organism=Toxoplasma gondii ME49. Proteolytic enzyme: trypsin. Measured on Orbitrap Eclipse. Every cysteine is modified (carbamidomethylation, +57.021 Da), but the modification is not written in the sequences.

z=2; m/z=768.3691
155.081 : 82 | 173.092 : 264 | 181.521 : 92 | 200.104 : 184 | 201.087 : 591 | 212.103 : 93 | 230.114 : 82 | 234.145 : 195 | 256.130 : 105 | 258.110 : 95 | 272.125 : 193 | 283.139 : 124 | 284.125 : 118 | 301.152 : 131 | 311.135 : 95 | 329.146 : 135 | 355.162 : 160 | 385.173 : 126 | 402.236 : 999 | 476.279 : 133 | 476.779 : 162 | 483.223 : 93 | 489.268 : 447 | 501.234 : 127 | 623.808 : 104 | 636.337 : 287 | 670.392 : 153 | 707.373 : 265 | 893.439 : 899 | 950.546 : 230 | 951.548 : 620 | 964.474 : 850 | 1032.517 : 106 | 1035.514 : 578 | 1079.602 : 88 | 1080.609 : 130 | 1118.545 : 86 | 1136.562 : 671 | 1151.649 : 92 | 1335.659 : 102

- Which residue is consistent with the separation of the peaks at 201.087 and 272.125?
  Gap: 71.038 | Match: alanine (A) | Residue mass: 71.037

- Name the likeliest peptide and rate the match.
  * AEAQTAAGEAFSPASK, very high, 99%

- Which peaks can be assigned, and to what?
  173.092 -> a2; 200.104 -> int. AQ; 201.087 -> b2; 212.103 -> int. QT-H2O; 230.114 -> int. QT; 234.145 -> y2; 256.130 -> int. SPA; 258.110 -> int. AGE; 272.125 -> b3; 283.139 -> int. AQT-H2O; 301.152 -> int. AQT; 311.135 -> int. EAQ-H2O; 329.146 -> int. EAQ; 402.236 -> y4; 483.223 -> b5-H2O; 489.268 -> y5; 501.234 -> b5; 623.808 -> y13-H2O^2+; 636.337 -> y6; 707.373 -> y7; 893.439 -> y9; 964.474 -> y10; 1035.514 -> y11; 1118.545 -> y12-H2O; 1136.562 -> y12; 1335.659 -> y14

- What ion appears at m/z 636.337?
  You are looking at y6 at m/z 636.337, which corresponds to the last 6 residues (FSPASK), charge 1+.

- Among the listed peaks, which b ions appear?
  b2, b3 and b5.